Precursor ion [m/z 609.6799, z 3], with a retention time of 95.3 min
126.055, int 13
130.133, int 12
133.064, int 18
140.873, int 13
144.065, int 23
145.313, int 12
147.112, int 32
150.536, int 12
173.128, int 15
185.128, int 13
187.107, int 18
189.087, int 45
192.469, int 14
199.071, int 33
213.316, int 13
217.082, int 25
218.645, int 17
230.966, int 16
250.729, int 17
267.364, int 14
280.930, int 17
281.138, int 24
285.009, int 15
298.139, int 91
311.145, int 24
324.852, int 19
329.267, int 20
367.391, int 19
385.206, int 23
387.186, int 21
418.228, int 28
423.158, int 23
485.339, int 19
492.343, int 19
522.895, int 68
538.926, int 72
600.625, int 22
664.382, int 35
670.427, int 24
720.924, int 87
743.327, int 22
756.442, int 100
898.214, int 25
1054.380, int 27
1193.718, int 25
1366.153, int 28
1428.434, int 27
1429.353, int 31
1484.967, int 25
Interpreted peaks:
m/z 756.44: y14++
m/z 298.14: b3-H2O
m/z 720.92: y13++
m/z 189.09: a2
m/z 664.38: y12++
m/z 199.07: b2-H2O
m/z 147.11: y1
m/z 418.23: y4
m/z 217.08: b2
m/z 385.21: internal AIEA
m/z 387.19: b4
Putative peptide: DTVAIEALLDRLVVGDK
Match probability: 0.90
PTMs: none
Calculated mass: 1826.0149 Da
Mass error: +1.6 ppm
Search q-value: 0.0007
Taxon: Candidatus Thiodictyon
Neutral mass: 1826.018 Da

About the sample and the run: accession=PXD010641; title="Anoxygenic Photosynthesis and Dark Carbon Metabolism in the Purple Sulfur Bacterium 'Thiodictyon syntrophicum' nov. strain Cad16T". Sample source (organism): Candidatus Thiodictyon syntrophicum str. Cad16. Sample conditions: strain: Cad16T; genome: GCA_002813775.1; material: cells from in situ dialysis bag culture; medium: autotrophic Pfennig's medium II; setting: Lake Cadagno chemocline, in situ. The peptides result from digestion with trypsin. Data were collected with HCD fragmentation on Q Exactive.